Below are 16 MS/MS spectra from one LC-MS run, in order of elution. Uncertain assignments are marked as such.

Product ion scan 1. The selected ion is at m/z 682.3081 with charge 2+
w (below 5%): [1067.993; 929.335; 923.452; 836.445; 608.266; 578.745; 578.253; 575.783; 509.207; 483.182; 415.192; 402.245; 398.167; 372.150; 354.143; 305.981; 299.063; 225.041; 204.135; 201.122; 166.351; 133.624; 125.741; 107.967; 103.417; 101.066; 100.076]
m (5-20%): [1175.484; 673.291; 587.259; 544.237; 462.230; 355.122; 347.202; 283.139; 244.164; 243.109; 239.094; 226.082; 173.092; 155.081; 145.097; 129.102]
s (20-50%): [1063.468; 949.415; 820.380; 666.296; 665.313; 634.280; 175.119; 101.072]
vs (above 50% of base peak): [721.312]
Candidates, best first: {"ATQNEVSGDDATR": "99%"}
Mass error: +0.4 ppm | Bonds covered: 9 of 12 | Measured neutral mass: 1362.602 Da
Annotation:
y_7: 721.312
y_8: 820.380
y_10: 1063.468
imm Q: 101.072
y_6: 634.280
y_1: 175.119
y_9: 949.415
b_3-H2O: 283.139
y_3: 347.202
y_11-H2O^2+: 587.259
y_4: 462.230
b_2-H2O: 155.081
a_2: 145.097
b_2: 173.092
b_5: 544.237
int(QN): 243.109
b_4-NH3: 398.167
int(QNE-H2O): 354.143
int(QNE): 372.150
b_4: 415.192

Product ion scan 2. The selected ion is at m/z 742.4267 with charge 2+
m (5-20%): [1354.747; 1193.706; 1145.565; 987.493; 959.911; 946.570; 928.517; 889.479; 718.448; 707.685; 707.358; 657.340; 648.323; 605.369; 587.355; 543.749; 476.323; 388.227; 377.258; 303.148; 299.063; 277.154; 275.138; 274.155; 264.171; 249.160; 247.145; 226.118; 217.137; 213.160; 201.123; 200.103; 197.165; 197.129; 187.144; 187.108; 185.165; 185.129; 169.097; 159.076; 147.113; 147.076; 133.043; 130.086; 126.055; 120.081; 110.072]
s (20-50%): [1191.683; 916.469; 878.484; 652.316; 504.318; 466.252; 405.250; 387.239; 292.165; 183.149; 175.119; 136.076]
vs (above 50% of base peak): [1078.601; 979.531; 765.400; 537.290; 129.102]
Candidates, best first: {"KYIVTIIDAPGHR as its M+1 isotope": "99%"}
Bonds covered: 10 of 12 | Measured neutral mass: 1482.839 Da (M+1 peak)
Annotation:
y_9: 979.531
y_5: 537.290
y_10: 1078.601
y_7: 765.400
y_11: 1191.683
y_8: 878.484
y_6: 652.316
y_1: 175.119
b_3: 405.250
b_4: 504.318
imm Y: 136.076
b_2: 292.165
y_4: 466.252
b_3-H2O: 387.239
y_12: 1354.747
imm H: 110.072
b_6: 718.448
a_4: 476.323
int(YI): 277.154
int(YI-CO): 249.160
b_5: 605.369
a_3: 377.258
int(AP): 169.097
int(APG): 226.118
int(IV-CO): 185.165
b_2-H2O: 274.155
b_2-NH3: 275.138
int(VT): 201.123
b_8: 946.570
a_2: 264.171
b_3-NH3: 388.227
int(IV): 213.160
b_5-H2O: 587.355

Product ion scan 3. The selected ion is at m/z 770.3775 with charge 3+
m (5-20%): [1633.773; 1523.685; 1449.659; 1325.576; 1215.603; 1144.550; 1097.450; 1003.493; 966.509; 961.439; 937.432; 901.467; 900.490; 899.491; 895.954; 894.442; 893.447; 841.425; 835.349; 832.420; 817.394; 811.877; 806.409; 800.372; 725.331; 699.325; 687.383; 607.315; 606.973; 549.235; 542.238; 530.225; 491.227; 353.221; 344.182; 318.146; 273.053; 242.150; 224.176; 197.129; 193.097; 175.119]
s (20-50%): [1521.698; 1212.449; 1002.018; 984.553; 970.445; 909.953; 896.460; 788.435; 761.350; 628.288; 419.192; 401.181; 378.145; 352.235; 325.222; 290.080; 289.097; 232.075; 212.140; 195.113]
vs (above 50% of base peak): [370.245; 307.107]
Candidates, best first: {"KIQPGYTPVIDC[Carbamidomethyl]HTAHIAC[Carbamidomethyl]Q": "99%"}
Mass error: +0.6 ppm | Bonds covered: 12 of 19 | Measured neutral mass: 2308.111 Da
Annotation:
y_2: 307.107
b_3: 370.245
b_16^2+: 909.953
b_3-H2O: 352.235
y_17^2+: 970.445
y_13: 1521.698
b_7: 788.435
y_2-H2O: 289.097
y_13^2+: 761.350
int(AC[Carbamidomethyl]): 232.075
int(PGYT): 419.192
y_3: 378.145
b_18^2+: 1002.018
b_9: 984.553
y_2-NH3: 290.080
y_5: 628.288
y_7: 800.372
int(PGY): 318.146
int(IQ): 242.150
y_11: 1325.576
int(PV): 197.129
y_8: 937.432
b_15^2+: 841.425
y_14^2+: 811.877
b_6: 687.383
y_9^2+: 549.235
b_3-NH3: 353.221
b_2-H2O: 224.176
y_4: 491.227
b_15-H2O^2+: 832.420
y_6: 699.325
y_17-H2O^2+: 961.439

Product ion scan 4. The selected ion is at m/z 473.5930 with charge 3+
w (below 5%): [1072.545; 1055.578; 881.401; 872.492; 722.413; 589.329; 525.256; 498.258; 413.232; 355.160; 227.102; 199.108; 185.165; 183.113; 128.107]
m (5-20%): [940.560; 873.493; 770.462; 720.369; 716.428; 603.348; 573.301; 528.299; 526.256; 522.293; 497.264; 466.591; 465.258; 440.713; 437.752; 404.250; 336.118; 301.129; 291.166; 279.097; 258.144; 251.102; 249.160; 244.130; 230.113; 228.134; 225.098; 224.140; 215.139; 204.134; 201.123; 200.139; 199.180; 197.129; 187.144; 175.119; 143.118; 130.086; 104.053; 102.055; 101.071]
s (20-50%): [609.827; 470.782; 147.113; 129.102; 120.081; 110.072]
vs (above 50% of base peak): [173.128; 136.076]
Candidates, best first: {"SIYDGIQRPLEK": "90%"}
Mass error: +0.5 ppm | Bonds covered: 4 of 11 | Measured neutral mass: 1417.757 Da
Annotation:
a_2: 173.128
imm Y: 136.076
y_1-H2O: 129.102
y_10^2+: 609.827
y_1: 147.113
y_8^2+: 470.782
y_1-NH3: 130.086
b_2: 201.123
imm Q: 101.071
y_9^2+: 528.299
int(YDG): 336.118
y_8: 940.560
y_2-H2O: 258.144
int(YD-CO): 251.102
int(YD): 279.097
imm E: 102.055
y_9: 1055.578
b_2-H2O: 183.113

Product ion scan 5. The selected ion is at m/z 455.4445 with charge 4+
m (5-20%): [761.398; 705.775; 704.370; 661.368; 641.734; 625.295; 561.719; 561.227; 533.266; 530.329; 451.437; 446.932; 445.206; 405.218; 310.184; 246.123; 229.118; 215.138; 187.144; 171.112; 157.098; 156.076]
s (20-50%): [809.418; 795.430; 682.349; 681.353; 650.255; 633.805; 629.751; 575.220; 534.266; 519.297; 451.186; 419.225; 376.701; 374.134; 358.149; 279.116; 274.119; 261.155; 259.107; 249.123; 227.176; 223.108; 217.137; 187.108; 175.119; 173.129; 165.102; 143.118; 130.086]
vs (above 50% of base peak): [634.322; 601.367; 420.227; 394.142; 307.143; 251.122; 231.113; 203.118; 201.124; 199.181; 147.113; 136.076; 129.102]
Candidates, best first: {"FMIQGGDFTNHNGTGGK with a calcium ion in place of two protons (+37.947 Da); the site is not settled": "40%", "something else": "60%"}
Measured neutral mass: 1817.749 Da
Annotation:
y_1-H2O: 129.102
y_1: 147.113
a_2: 251.122
y_1-NH3: 130.086
y_3: 261.155
y_5: 419.225
y_2-NH3: 187.108
b_2: 279.116
precursor-NH3^4+: 451.186
y_13^2+: 650.255
y_6: 533.266
y_14-NH3^2+: 705.775
precursor-NH3^4+ 13C: 451.437

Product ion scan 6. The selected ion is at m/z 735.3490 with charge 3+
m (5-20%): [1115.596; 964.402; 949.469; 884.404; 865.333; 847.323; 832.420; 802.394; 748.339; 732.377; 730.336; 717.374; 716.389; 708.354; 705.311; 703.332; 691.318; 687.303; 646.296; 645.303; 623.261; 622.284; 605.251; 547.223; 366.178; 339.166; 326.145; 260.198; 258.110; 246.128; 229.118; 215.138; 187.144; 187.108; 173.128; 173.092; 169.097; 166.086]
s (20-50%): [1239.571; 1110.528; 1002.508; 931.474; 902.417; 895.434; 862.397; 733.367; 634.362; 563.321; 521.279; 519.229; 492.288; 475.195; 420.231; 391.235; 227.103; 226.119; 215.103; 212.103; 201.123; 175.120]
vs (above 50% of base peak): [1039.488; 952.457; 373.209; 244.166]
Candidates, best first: {"GGPGGPGGPGGPGPQQFNESVPEK": "90%"}
Mass error: -1.9 ppm | Bonds covered: 8 of 23 | Measured neutral mass: 2203.025 Da
Annotation:
y_3: 373.209
b_13: 902.417
b_3: 212.103
b_8-H2O: 519.229
b_13-H2O: 884.404
y_3^2+: 187.108
b_11: 748.339
y_8: 949.469
int(PGGPG): 366.178
b_5: 326.145
y_7: 802.394
b_10: 691.318

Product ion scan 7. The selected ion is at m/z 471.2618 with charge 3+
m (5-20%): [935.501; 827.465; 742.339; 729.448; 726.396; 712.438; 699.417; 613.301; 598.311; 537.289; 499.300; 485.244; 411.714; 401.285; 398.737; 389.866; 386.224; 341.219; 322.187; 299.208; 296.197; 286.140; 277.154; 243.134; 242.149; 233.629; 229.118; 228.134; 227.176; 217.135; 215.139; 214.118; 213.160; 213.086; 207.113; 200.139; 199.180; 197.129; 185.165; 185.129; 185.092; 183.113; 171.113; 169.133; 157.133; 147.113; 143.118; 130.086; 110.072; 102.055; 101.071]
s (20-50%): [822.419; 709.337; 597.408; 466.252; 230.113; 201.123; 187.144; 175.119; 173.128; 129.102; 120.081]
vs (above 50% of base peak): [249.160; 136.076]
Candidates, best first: {"YIVTIID[Carbamidomethyl]APGHR": "90%"}
Mass error: +1.1 ppm | Bonds covered: 7 of 11 | Measured neutral mass: 1410.764 Da
Annotation:
imm Y: 136.076
a_2: 249.160
y_6: 709.337
y_4: 466.252
y_7: 822.419
y_1: 175.119
b_2: 277.154
y_5: 537.289
imm H: 110.072
y_7^2+: 411.714
y_8: 935.501
y_4^2+: 233.629

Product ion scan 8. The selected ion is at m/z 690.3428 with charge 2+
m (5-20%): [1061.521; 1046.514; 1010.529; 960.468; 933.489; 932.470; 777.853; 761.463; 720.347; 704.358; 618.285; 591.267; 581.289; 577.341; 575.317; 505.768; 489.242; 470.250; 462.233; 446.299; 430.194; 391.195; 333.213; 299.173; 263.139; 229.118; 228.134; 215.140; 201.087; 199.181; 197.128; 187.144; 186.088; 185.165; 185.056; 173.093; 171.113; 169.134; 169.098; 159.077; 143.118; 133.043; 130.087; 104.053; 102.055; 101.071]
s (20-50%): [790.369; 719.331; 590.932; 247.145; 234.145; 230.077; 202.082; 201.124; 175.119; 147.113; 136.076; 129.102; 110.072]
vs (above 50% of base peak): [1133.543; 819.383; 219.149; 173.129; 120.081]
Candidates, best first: {"FVSNIDELASER": "99%"}
Mass error: -1.3 ppm | Bonds covered: 9 of 11 | Measured neutral mass: 1378.671 Da
Annotation:
imm F: 120.081
a_2: 219.149
y_10: 1133.543
y_7: 819.383
y_1: 175.119
b_2: 247.145
imm E: 102.055
y_6: 704.358
y_5: 575.317
y_8: 932.470
y_4: 462.233
y_9: 1046.514
int(SNID): 430.194
y_3: 391.195

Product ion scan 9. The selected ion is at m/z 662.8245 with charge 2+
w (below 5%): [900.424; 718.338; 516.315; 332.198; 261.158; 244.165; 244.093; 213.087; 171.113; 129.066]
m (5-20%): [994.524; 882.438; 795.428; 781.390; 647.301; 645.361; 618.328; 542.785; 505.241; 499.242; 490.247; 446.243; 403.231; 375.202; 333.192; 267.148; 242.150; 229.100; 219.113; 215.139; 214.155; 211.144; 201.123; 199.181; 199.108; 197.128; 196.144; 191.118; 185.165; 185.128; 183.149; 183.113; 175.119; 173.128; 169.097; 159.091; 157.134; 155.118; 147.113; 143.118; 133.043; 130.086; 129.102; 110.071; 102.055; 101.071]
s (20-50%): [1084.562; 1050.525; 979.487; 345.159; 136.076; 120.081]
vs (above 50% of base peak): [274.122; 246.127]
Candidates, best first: {"C[Carbamidomethyl]LAPTYLGDWK as its M+1 isotope": "99%"}
Bonds covered: 8 of 10 | Measured neutral mass: 1323.634 Da (M+1 peak)
Annotation:
a_2: 246.127
b_2: 274.122
y_8: 979.487
b_3: 345.159
imm Y: 136.076
y_9: 1050.525
a_1: 133.043
y_1-H2O: 129.102
y_1: 147.113
y_2: 333.192
y_4: 505.241
int(PTYLGD): 647.301
int(LA): 185.128
int(LA-CO): 157.134
imm W: 159.091
y_6: 781.390
y_8^2+: 490.247
y_5: 618.328
y_7: 882.438
y_1-NH3: 130.086
int(PT): 199.108
int(LG-CO): 143.118
int(AP): 169.097
int(LG): 171.113

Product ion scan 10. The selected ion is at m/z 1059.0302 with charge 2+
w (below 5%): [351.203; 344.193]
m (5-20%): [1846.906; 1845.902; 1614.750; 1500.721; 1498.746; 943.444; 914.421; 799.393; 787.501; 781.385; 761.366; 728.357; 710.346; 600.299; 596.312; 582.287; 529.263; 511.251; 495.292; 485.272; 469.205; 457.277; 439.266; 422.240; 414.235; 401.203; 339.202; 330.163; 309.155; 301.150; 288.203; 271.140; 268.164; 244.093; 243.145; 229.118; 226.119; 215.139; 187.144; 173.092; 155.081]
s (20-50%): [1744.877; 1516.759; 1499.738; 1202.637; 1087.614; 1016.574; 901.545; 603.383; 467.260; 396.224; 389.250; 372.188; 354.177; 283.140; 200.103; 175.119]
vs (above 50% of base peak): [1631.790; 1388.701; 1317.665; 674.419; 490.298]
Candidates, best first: {"AGAATLDQADDADNLAITTLR as its M+1 isotope": "99%"}
Bonds covered: 18 of 20 | Measured neutral mass: 2116.046 Da (M+1 peak)
Annotation:
y_4: 490.298
y_15: 1631.790
y_12: 1317.665
y_13: 1388.701
y_6: 674.419
b_5-H2O: 354.177
y_14: 1516.759
y_8: 901.545
b_6-H2O: 467.260
y_5: 603.383
y_10: 1087.614
y_11: 1202.637
b_3: 200.103
y_14-NH3: 1499.738
y_16: 1744.877
y_9: 1016.574
y_1: 175.119
y_3: 389.250
b_5: 372.188
b_7-H2O: 582.287
b_7: 600.299
b_4: 271.140
y_17 13C: 1846.906
a_4: 243.145
b_8-H2O: 710.346
y_7: 787.501
y_2: 288.203
int(GAAT): 301.150
a_6: 457.277
b_6: 485.272
b_8: 728.357
y_14-H2O: 1498.746
y_17: 1845.902
int(TL): 215.139
int(ATLD): 401.203
int(TL-CO): 187.144
int(AT-H2O): 155.081
b_9-H2O: 781.385
b_9: 799.393
int(DQ): 244.093
b_10: 914.421
int(AT): 173.092
int(LD): 229.118
y_15-NH3: 1614.750
int(TLD): 330.163
a_5: 344.193

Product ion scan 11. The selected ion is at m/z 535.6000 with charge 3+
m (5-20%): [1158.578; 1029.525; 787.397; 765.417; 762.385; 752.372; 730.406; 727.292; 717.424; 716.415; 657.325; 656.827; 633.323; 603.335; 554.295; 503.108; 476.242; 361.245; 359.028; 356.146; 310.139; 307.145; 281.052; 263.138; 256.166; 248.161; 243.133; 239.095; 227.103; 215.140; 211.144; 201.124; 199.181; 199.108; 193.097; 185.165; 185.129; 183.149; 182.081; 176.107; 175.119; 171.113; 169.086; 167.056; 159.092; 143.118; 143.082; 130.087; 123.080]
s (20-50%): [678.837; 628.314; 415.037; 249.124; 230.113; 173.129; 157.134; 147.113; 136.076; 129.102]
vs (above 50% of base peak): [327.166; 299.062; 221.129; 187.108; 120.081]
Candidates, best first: {"TFTPEEISSMVLTK + a sodium ion in place of a proton (+21.982 Da) (site open)": "90%"}
Measured neutral mass: 1603.778 Da
Annotation:
a_2: 221.129
imm F: 120.081
y_11^2+: 628.314
y_12^2+: 678.837
y_1: 147.113
y_1-H2O: 129.102
b_2: 249.124
y_1-NH3: 130.087
y_2: 248.161
y_3: 361.245
y_13^2+: 752.372
y_10: 1158.578
b_6: 727.292
y_7: 765.417
y_9: 1029.525

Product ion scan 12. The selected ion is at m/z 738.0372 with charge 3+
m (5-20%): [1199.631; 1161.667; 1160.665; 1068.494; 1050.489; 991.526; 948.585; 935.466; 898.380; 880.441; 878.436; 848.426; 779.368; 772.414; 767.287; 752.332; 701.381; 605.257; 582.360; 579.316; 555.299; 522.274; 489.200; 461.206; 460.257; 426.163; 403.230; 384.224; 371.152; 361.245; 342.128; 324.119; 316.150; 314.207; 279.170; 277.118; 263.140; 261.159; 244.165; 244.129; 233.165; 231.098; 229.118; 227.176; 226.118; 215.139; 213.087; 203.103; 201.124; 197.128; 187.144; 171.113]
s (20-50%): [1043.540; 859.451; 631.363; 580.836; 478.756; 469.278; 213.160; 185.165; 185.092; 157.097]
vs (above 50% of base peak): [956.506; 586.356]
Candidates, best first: {"ETEFYDLLGVSPSADPQTIK as its M+2 isotope": "99%"}
Bonds covered: 11 of 19 | Measured neutral mass: 2211.090 Da (M+2 peak)
Annotation:
y_5: 586.356
y_9: 956.506
y_9^2+: 478.756
y_10: 1043.540
y_8: 859.451
int(SP): 185.092
int(GV): 157.097
b_3-H2O: 342.128
b_2-H2O: 213.087
y_7: 772.414
b_4-H2O: 489.200
y_10^2+: 522.274
y_6: 701.381
int(DL-CO): 201.124
int(GVS): 244.129
int(TI-H2O): 197.128
b_7: 898.380
b_9: 1068.494
int(PQ): 226.118
y_12: 1199.631
int(TI): 215.139
b_9-H2O: 1050.489
int(TI-CO): 187.144
y_3: 361.245
int(LL): 227.176
int(EF): 277.118
b_2: 231.098
b_6-H2O: 767.287
a_2: 203.103
int(DL): 229.118
int(LG): 171.113

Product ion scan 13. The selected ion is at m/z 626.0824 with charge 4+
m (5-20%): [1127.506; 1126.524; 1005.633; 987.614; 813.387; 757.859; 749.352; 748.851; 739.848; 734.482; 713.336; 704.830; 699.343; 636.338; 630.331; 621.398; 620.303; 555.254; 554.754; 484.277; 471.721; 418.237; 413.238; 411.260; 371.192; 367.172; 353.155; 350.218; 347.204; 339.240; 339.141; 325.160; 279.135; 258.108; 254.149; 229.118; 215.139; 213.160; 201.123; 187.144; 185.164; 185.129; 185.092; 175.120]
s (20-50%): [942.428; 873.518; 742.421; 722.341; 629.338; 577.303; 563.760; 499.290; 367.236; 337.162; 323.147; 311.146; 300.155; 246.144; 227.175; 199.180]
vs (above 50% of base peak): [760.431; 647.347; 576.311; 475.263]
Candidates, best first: {"IVHGYENETTLADALIIATGATAR as its M+1 isotope": "99%"}
Bonds covered: 15 of 23 | Measured neutral mass: 2500.300 Da (M+1 peak)
Annotation:
y_6: 576.311
y_7: 647.347
y_5: 475.263
y_8: 760.431
y_8-H2O: 742.421
y_9: 873.518
b_8: 942.428
int(LI-CO): 199.180
int(LAD): 300.155
int(LI): 227.175
y_7-H2O: 629.338
b_10-H2O^2+: 563.760
b_13^2+: 722.341
b_10-H2O: 1126.524
int(LADA): 371.192
b_7: 813.387
b_14-NH3^2+: 749.352
a_2: 185.164
int(TL): 215.139
b_11-H2O^2+: 620.303
int(ADA): 258.108
y_4: 418.237
b_14-H2O^2+: 748.851
b_14^2+: 757.859
int(TL-CO): 187.144
b_2: 213.160
b_6: 699.343
y_1: 175.120
b_13-H2O^2+: 713.336
b_10-NH3: 1127.506
int(DALI): 413.238
int(LA): 185.129
b_8^2+: 471.721
b_3: 350.218
y_3: 347.204

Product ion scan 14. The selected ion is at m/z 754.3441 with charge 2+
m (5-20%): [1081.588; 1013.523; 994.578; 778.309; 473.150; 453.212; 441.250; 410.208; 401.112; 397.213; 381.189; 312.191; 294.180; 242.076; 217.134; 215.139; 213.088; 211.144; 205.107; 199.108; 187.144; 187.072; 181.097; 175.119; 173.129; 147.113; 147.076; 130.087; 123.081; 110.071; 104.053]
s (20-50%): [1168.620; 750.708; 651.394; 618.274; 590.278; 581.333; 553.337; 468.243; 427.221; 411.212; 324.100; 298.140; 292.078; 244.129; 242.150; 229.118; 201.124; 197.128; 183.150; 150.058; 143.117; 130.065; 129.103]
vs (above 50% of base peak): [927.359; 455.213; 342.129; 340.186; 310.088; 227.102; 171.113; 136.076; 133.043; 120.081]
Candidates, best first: {"GLAPEIPEDLYC[Carbamidomethyl]M": "99%"}
Mass error: +0.1 ppm | Bonds covered: 7 of 12 | Measured neutral mass: 1506.674 Da
Annotation:
imm Y: 136.076
y_2: 310.088
int(PEI): 340.186
y_7: 927.359
int(IPED): 455.213
int(PED): 342.129
b_2: 171.113
imm C(cam): 133.043
int(PEDLY): 618.274
a_6: 553.337
y_1: 150.058
a_2: 143.117
int(APE): 298.140
b_6: 581.333
b_3: 242.150
y_2-H2O: 292.078
b_5: 468.243
y_3: 473.150
imm M: 104.053
int(PEDLYC[Carbamidomethyl]): 778.309

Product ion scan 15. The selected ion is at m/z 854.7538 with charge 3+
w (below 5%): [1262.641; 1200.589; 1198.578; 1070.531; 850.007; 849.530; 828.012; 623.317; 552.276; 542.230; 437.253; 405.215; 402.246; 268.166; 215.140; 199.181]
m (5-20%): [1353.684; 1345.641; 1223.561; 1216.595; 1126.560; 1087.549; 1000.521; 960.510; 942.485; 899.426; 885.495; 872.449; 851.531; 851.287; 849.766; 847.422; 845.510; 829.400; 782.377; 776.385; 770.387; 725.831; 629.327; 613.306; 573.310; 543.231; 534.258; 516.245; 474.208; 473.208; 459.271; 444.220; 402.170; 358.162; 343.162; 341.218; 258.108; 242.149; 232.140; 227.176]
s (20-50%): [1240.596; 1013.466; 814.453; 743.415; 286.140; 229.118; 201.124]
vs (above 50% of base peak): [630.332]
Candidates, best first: {"DLGFTIEALQQEESDAALGNGGLGR as its M+1 isotope": "98%"}
Bonds covered: 17 of 24 | Measured neutral mass: 2561.240 Da (M+1 peak)
Annotation:
y_7: 630.332
y_8: 743.415
y_9: 814.453
b_2: 229.118
a_2: 201.124
b_3: 286.140
y_12: 1087.549
y_10: 885.495
y_6: 573.310
y_2: 232.140
y_5: 459.271
int(LQ): 242.149
b_6-H2O: 629.327
y_13: 1216.595
y_11: 1000.521
int(QE): 258.108
b_9: 960.510
b_8: 847.422
b_5-H2O: 516.245
b_5: 534.258
b_7: 776.385
b_9-H2O: 942.485
y_7-NH3: 613.306
b_8-H2O: 829.400
int(TI): 215.140
y_13-H2O: 1198.578
y_4: 402.246

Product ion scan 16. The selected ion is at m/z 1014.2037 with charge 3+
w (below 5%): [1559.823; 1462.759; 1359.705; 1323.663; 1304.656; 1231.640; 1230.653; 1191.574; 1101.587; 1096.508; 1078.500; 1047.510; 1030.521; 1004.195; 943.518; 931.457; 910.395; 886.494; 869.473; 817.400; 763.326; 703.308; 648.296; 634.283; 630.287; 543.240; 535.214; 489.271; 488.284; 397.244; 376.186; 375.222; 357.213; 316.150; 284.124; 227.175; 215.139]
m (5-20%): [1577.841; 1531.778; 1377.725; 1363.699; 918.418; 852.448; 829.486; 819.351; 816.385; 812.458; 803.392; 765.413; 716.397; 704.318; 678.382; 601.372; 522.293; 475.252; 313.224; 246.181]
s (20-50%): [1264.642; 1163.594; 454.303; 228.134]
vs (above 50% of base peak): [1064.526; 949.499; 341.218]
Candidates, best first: {"NILIFDLGGGTFDVSLLTVDPSSGVFEVK as its M+1 isotope": "99%"}
Bonds covered: 21 of 28 | Measured neutral mass: 3039.589 Da (M+1 peak)
Annotation:
y_9: 949.499
b_3: 341.218
y_10: 1064.526
y_12: 1264.642
b_2: 228.134
y_11: 1163.594
b_4: 454.303
y_13: 1377.725
y_4: 522.293
b_6: 716.397
b_7: 829.486
y_2: 246.181
b_15-H2O: 1531.778
b_13: 1363.699
b_5: 601.372
y_7: 765.413
y_8: 852.448
y_9^2+: 475.252
y_6: 678.382
b_7-NH3: 812.458
a_3: 313.224
y_15: 1577.841
int(LIFD): 489.271
int(IL): 227.175
b_12-H2O: 1230.653
b_14: 1462.759
b_11: 1101.587
y_3-H2O: 357.213
int(LT): 215.139
y_3: 375.222
b_9: 943.518
int(TVD): 316.150
b_12-NH3: 1231.640
int(IFD): 376.186
y_13-H2O: 1359.705
y_15-H2O: 1559.823
b_8-NH3: 869.473

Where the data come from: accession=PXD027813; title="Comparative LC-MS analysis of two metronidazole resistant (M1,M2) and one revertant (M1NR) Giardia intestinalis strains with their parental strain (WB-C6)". The biological material was derived from Giardia lamblia ATCC 50803. Sample details: material: trophozoite cells; medium: TYI-S-33; strain: WB-C6; genotype: parental, metronidazole sensitive. The proteins were cleaved with trypsin. Instrument: Q Exactive Plus, HCD.